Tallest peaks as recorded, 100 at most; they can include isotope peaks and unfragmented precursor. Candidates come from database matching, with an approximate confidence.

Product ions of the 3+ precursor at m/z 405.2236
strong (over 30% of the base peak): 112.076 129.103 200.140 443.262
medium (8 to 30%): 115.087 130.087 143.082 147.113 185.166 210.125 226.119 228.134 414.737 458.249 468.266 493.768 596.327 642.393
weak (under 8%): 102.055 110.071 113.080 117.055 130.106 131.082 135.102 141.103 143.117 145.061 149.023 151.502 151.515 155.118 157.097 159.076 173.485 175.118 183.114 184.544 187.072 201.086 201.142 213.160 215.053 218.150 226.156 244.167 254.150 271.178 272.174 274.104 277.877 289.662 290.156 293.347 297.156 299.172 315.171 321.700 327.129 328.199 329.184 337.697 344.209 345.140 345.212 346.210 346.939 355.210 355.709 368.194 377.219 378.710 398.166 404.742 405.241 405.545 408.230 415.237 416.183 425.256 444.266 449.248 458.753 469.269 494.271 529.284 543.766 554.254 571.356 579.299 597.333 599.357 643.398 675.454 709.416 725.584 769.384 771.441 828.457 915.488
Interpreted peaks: 102.055 -> immonium E, 115.087 -> internal AA-CO, 129.103 -> a1, 130.087 -> y1-NH3, 130.106 -> a1 iso1, 131.082 -> internal AS-CO, 143.082 -> internal AA, 145.061 -> internal SG, 147.113 -> y1, 159.076 -> internal AS, 187.072 -> internal GE, 200.140 -> a2, 201.086 -> internal EA, 201.142 -> a2 iso1, 210.125 -> b2-H2O, 218.150 -> y2, 226.119 -> internal PQ, 226.156 -> internal KP, 228.134 -> b2, 271.178 -> a3, 274.104 -> internal SGE, 297.156 -> internal PQA, 299.172 -> b3, 321.700 -> y6^2, 328.199 -> y3-H2O, 329.184 -> y3-NH3, 345.140 -> internal ASGE, 346.210 -> y3, 368.194 -> b4-H2O, 377.219 -> y7-H2O^2, 414.737 -> y8^2, 415.237 -> y8^2 iso1, 443.262 -> y4, 444.266 -> y4 iso1, 449.248 -> y9-H2O^2, 458.249 -> y9^2, 458.753 -> y9^2 iso1, 493.768 -> y10^2, 494.271 -> y10^2 iso1, 529.284 -> y11^2, 554.254 -> b6-H2O, 571.356 -> y5, 642.393 -> y6, 643.398 -> y6 iso1, 771.441 -> y7, 828.457 -> y8, 915.488 -> y9
Shortlist: {"K(+27.99)AASGEAKPQAK": "75%", "(+27.99)-KAASGEAKPQAK": "15%"}
Neutral mass: 1212.649 Da

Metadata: The sample under study is from Mus musculus. Experimental condition: strain: BCL-1; material: B cell line cells; treatment: Siglec-E-Fc bait; extract: streptavidin-enriched biotinylated proteins; fraction: gel area 5. Digestion: trypsin. Fragmentation was carried out by HCD, with Orbitrap Fusion as the instrument.